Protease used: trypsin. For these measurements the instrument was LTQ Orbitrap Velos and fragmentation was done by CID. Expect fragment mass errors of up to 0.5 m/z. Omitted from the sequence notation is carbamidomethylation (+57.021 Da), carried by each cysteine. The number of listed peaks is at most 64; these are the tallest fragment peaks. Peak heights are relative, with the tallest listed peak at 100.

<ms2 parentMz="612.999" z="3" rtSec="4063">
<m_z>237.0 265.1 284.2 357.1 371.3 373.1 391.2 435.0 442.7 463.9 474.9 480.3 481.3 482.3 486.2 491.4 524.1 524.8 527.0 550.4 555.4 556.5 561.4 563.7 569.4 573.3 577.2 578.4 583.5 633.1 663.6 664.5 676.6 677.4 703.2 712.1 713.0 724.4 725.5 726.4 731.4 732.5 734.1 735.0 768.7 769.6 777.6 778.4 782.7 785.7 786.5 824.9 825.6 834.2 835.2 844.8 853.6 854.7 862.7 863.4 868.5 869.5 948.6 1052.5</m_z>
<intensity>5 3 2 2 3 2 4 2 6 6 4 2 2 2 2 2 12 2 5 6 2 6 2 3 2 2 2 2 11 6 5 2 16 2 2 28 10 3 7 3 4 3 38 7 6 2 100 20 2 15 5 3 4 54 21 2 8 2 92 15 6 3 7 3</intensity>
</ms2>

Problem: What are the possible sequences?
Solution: IGLSDSVIAIHNENINK [99%]

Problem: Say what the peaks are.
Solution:
731.4 y6
868.5 y7 +H
1052.5 y9 +AI
527.0 y9²⁺
583.5 y10²⁺ +I
633.1 y11²⁺ +V
676.6 y12²⁺ +S
734.1 y13²⁺ +D
777.6 y14²⁺ +S
834.2 y15²⁺ +L
862.7 y16²⁺ +G
284.2 b3 +IGL
371.3 b4 +S
486.2 b5 +D
573.3 b6 +S
785.7 b8 +VI
853.6 y16-H2O²⁺
869.5 y7+i

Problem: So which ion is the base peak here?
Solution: The m/z 777.6 peak is y14²⁺, meaning the last 14 residues (SDSVIAIHNENINK), charge 2+.